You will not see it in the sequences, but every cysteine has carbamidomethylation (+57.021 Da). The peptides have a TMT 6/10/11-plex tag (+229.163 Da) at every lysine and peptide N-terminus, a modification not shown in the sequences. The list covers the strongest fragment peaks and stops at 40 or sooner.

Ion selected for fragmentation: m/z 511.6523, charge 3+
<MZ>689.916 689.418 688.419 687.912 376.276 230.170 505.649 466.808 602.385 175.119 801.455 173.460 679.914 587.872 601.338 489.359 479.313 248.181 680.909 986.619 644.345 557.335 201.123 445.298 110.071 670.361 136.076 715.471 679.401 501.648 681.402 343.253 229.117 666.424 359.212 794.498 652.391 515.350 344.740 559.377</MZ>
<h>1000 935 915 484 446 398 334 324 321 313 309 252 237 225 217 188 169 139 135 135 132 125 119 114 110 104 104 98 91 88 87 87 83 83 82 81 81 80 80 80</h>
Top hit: ELESIISKR
Confidence: 0.98
Other contenders: none
Mods: only the fixed ones
Formula: C62[13C]8H123N15[15N]2O20
Precursor error: +0.7 ppm
Backbone bonds with an ion: 4 of 8
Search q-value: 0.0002
Precursor neutral mass: 1531.935 Da
Fragment matches: 175.119 is y1, 230.170 is tag ion, 359.212 is b1, 466.808 is y6 2+, 505.649 is precursor-H2O 3+, 515.350 is y2-NH3, 587.872 is y8 2+, 601.338 is b3, 602.385 is y3-NH3, 670.361 is b4-H2O, 679.914 is b8 2+, 715.471 is y4-NH3, 801.455 is b5

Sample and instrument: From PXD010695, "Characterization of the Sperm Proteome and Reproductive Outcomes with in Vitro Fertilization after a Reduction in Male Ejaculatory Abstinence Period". The sample under study is from Homo sapiens. Conditions of this sample: material: sperm from semen; clinical group: normal. Proteolytic enzyme: trypsin. Spectra were recorded on Orbitrap Fusion using HCD fragmentation.